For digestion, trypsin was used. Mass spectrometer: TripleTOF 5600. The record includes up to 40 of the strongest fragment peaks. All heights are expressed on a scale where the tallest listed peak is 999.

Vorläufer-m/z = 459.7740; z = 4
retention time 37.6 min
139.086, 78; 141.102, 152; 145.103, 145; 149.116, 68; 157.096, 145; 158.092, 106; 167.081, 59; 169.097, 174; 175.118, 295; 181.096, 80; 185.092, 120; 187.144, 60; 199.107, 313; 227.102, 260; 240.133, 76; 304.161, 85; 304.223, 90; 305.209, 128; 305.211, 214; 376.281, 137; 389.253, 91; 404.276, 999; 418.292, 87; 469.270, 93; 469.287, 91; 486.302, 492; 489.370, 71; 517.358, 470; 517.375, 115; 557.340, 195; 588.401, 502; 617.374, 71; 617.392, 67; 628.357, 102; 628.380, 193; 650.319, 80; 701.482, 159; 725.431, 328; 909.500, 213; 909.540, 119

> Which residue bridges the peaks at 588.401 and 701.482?
The step is 113.081; leucine or isoleucine (L/I) has residue mass 113.084 and matches it.

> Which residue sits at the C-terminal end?
It is arginine (R).

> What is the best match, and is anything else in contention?
(itraq8)-VLALPEPSPAAPTLR (confidence 0.99)

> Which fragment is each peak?
404.276: b1, 588.401: b3, 486.302: y4, 517.358: b2, 725.431: y7, 199.107: internal PT, 175.118: y1, 227.102: internal PE, 305.211: intact tag, 909.500: y9, 557.340: y5, 628.380: y6, 169.097: internal PA, 701.482: b4, 141.102: internal PA-28, 157.096: internal PS-28, 376.281: a1, 185.092: internal PS, 158.092: y1-17, 469.270: y4-17, 389.253: y3, 181.096: internal PT-18, 240.133: internal PAA, 489.370: a2, 167.081: internal PS-18

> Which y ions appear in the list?
y1, y3, y4, y5, y6, y7 and y9.

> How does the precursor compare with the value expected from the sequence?
Expected m/z 459.7779; deviation -8.4 ppm.

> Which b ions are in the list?
b1, b2, b3 and b4.

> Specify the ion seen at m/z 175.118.
m/z 175.118 is assigned as y1, that is, the last residue (R), charge 1+.